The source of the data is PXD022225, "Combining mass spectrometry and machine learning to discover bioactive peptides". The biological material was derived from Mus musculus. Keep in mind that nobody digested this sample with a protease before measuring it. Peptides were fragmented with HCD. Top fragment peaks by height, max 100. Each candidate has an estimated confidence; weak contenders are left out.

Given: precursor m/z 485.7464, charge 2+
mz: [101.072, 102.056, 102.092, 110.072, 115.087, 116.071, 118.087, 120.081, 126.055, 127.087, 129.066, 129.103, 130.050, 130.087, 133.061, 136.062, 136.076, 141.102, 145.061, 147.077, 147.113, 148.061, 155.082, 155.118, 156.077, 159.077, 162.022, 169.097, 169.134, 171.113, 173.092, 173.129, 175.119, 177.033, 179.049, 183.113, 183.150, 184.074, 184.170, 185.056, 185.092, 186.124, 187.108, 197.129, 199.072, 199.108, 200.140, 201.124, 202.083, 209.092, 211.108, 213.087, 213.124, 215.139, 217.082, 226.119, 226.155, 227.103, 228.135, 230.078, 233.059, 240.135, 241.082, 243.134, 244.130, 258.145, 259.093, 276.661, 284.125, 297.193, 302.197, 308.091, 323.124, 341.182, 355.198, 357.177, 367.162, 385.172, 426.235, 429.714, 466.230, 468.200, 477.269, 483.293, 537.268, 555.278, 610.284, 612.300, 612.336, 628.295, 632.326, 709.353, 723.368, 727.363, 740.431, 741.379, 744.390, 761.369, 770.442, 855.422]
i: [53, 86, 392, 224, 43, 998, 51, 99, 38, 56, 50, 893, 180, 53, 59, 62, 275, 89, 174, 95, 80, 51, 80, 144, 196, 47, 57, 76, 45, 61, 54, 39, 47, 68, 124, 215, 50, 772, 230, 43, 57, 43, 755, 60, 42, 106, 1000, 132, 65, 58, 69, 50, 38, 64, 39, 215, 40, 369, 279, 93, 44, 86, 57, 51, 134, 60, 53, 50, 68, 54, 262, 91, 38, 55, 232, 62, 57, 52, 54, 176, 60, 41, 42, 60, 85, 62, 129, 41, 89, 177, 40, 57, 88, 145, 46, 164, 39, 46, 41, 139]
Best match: KDPEGTVQP
Confidence: high, 99%
PTMs: none
Bond coverage: 5 of 8
From protein: Cysteine-rich protein 2 (Crip2, Q9DCT8)
Position in protein: 200-208
Observed mass: 969.478 Da
Residues whose order the peaks leave open: K1-D2, E4-T6
Peak assignments: {"101.07": "imm(Q)", "102.06": "imm(E)", "116.07": "y1", "226.12": "b2-H2O", "227.10": "b2-NH3", "244.13": "b2", "341.18": "b3", "426.24": "y4-H2O", "610.28": "b6-H2O", "612.30": "y6-H2O", "628.30": "b6", "709.35": "b7-H2O", "727.36": "b7", "855.42": "b8"}